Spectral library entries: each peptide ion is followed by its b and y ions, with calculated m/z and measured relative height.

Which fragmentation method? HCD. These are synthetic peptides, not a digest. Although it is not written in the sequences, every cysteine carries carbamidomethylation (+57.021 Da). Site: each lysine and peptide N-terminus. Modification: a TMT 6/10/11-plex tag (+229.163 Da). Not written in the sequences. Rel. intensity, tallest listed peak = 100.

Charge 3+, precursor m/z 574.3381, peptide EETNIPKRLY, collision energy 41
182.081 3 y1+
295.165 2 y2+
359.213 18 b1+
451.266 6 y3+
453.292 10 y5++
488.255 31 b2+
509.834 4 y6++
566.856 4 y7++
589.303 39 b3+
617.379 11 y8++
635.874 11 b7++
681.901 13 y9++
703.346 100 b4+
808.524 2 y4+
816.430 23 b5+
905.577 20 y5+
1018.661 2 y6+
1132.704 3 y7+
1233.752 2 y8+

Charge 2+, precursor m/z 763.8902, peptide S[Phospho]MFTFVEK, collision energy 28
376.276 100 y1+
397.169 89 b1+
505.318 77 y2+
528.209 6 b2+
604.387 56 y3+
675.277 39 b3+
751.455 75 y4+
852.503 63 y5+
999.571 50 y6+
1022.462 23 b6+
1130.612 61 y7+
1151.505 21 b7+

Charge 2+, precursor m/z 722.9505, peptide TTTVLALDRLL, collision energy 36
132.102 1 y1+
245.186 10 y2+
331.218 33 b1+
401.287 100 y3+
432.266 18 b2+
516.314 7 y4+
533.313 25 b3+
600.861 87 b9++
629.398 7 y5+
632.382 47 b4+
657.403 19 b10++
700.435 19 y6+
745.466 47 b5+
813.519 21 y7+
816.503 49 b6+
912.588 11 y8+
929.587 12 b7+
1013.635 14 y9+
1044.614 36 b8+
1114.683 27 y10+